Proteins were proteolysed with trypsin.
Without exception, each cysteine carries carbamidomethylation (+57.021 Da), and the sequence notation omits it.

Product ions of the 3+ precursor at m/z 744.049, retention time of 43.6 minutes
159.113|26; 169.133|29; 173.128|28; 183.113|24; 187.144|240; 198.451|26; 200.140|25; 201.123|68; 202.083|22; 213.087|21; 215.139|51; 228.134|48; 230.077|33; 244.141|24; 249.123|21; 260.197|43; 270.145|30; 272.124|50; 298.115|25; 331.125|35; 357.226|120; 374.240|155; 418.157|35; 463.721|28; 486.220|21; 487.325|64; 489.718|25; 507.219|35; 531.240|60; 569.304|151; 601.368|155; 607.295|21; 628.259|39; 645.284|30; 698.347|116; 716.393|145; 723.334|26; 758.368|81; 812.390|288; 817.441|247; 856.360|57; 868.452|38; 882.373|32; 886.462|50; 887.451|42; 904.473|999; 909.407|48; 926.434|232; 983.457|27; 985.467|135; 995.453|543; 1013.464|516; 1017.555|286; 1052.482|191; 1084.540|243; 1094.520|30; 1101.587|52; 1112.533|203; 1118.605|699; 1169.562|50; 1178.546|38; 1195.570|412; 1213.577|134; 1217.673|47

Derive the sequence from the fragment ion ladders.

The precursor appears at m/z 744.049 with charge 3+; its neutral mass is 2229.125 Da.

Here is the y series, read from the C-terminus and starting from water plus a proton (19.018):
y2 260.197: +241.179 = a gap that may be K + L/I (this step gives no order)
y3 374.240: +114.043 = N
y4 487.325: +113.085 = L/I
y5 601.368: +114.043 = N
y6 716.393: +115.025 = D
y7 817.441: +101.048 = T
y8 904.473: +87.032 = S
y9 1017.555: +113.082 = L/I
y10 1118.605: +101.050 = T
y11 1217.673: +99.068 = V
From the last y ion to the whole peptide (MH+): 1012.46 = residues left unassigned

With a proton (1.007) as the starting point, the b ladder from the N-terminus reads:
b2 201.123: +200.116 = a gap that may be L/I + S, or T + V (this step gives no order)
b3 357.226: +156.103 = R
b5 569.304: +212.078 = a gap that may be D + P (this step gives no order)
b6 698.347: +129.043 = E
b7 812.390: +114.043 = N
b8 926.434: +114.044 = N
b9 1013.464: +87.030 = S
b10 1112.533: +99.069 = V
b11 1213.577: +101.044 = T

From these steps alone: {200.116}R{212.078}ENNSVTLSTDNLN{241.179}. L = Leu or Ile.

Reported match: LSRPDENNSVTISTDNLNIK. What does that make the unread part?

200.116 Da is LS, whose residues add up to 200.116.
212.078 Da is PD, whose residues add up to 212.080.
241.179 Da is IK, whose residues add up to 241.179.
The whole peptide comes to 2229.124 Da, against 2229.125 measured.

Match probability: 99%
Labelled peaks:
173.128	a2
183.113	b2-H2O
187.144	internal TI-CO
200.140	internal NL-CO
201.123	b2
202.083	internal NS
213.087	internal PD
215.139	internal TI
228.134	internal NL
230.077	internal DN
244.141	internal SR
260.197	y2
331.125	internal TDN
357.226	b3
374.240	y3
418.157	internal STDN
463.721	b8^2+
487.325	y4
569.304	b5
601.368	y5
607.295	b11^2+
698.347	b6
716.393	y6
812.390	b7
817.441	y7
886.462	y8-H2O
887.451	y8-NH3
904.473	y8
909.407	b8-NH3
926.434	b8
985.467	a9
995.453	b9-H2O
1013.464	b9
1017.555	y9
1084.540	a10
1094.520	b10-H2O
1101.587	y10-NH3
1112.533	b10
1118.605	y10
1195.570	b11-H2O
1213.577	b11
1217.673	y11